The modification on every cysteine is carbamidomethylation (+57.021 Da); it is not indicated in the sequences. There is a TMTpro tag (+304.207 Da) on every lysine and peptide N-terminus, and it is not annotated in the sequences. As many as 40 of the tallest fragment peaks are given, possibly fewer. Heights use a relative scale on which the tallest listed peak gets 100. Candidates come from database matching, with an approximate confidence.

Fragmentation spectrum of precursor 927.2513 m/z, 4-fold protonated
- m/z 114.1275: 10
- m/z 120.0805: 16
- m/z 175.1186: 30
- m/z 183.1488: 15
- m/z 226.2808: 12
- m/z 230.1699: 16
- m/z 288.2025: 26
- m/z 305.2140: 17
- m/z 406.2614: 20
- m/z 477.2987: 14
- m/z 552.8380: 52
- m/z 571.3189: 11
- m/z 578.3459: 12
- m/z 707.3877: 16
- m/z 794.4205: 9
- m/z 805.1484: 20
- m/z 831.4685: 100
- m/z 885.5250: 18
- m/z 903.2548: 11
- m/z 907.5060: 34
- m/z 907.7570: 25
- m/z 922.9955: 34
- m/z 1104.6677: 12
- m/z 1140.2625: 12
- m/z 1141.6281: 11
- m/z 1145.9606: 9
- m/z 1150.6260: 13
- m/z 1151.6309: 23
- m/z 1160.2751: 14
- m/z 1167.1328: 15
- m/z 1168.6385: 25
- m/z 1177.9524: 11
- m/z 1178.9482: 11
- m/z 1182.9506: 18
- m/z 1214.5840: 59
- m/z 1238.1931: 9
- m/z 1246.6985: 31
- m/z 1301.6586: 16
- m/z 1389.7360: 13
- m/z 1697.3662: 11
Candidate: TATESFASDPILY[Phospho]RPVAVALDTKGPEIR (prob. 90%)
Elemental formula: C151[13C]14H268N37[15N]4O52P | Precursor mass error: +2.3 ppm | Matched intensity: 64% | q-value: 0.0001 | From protein: Pyruvate kinase PKM (PKM, P14618) | Measured neutral mass: 3704.976 Da | Order not shown by the fragments: F6-D9, P10-I11, L12-R14, P15-D21, T22-K23, G24-E26
Annotated peaks:
120.08,Imm-F
175.12,y1
288.20,y2
305.21,cleaved tag
406.26,b1
477.30,b2
552.84,y7^2
571.32,y5
578.35,b3
707.39,b4
794.42,b5
831.47,y19^3
885.53,y14^2
923.00,precursor-NH3^4
1104.67,y7
1140.26,b26^3
1141.63,y17^2
1177.95,b27^3
1214.58,b9
1238.19,y19-NH3^2
1246.70,y19^2
1301.66,b21^2

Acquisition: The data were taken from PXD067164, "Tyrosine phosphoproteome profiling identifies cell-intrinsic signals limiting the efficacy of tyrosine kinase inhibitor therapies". The sample was taken from Homo sapiens. Experimental condition: material: cultured cancer cells; medium: RPMI-1640 with 10% FBS; extract: phosphotyrosine peptide immunoprecipitation then Fe-NTA enrichment. The peptides come from proteins digested with trypsin. These are HCD spectra acquired on Orbitrap Exploris 480.